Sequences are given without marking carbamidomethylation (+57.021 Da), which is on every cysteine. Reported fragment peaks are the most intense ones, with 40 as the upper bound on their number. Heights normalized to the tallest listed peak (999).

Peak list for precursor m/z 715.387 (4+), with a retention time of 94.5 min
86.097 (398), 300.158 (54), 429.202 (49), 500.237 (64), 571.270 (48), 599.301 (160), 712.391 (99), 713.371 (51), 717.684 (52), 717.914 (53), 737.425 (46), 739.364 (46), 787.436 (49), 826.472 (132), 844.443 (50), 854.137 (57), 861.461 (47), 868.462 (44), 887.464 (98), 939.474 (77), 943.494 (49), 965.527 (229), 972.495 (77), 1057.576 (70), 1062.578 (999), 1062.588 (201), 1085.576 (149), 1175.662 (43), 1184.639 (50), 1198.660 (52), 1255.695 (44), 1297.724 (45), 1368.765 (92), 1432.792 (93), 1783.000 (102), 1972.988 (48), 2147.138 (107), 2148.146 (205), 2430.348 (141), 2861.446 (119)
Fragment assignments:
737.43  y6
868.46  y7
965.53  y8
1062.58  y9
1175.66  y10
2147.14  y19
2430.35  y22
300.16  b3
429.20  b4
500.24  b5
599.30  b6
712.39  b7
86.10  immonium L/I
2148.15  y19 iso1
Match: ADIEAVLPGFRGEISQIPPMYSALKR - 0.90
PTMs: none; Chemical formula: C129H208N34O37S; Calculated monoisotopic mass: 2857.5160 Da; Explained intensity: 57%; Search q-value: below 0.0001; From protein: tRNA pseudouridine synthase B (truB, A0A5E6T730); Organism: Pseudomonas fluorescens; Stretches of unproven order: A1-I3, P8-Q16, Y21-R26

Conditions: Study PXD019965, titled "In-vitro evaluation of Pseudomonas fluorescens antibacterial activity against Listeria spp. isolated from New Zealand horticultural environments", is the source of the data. The sample analysed here came from Pseudomonas fluorescens. Sample details: material: cells; medium: BHI broth; time: 24 h growth; extract: whole-cell lysate, tryptic digest. Proteolysis was carried out with trypsin. Tandem mass spectra were obtained on TripleTOF 6600.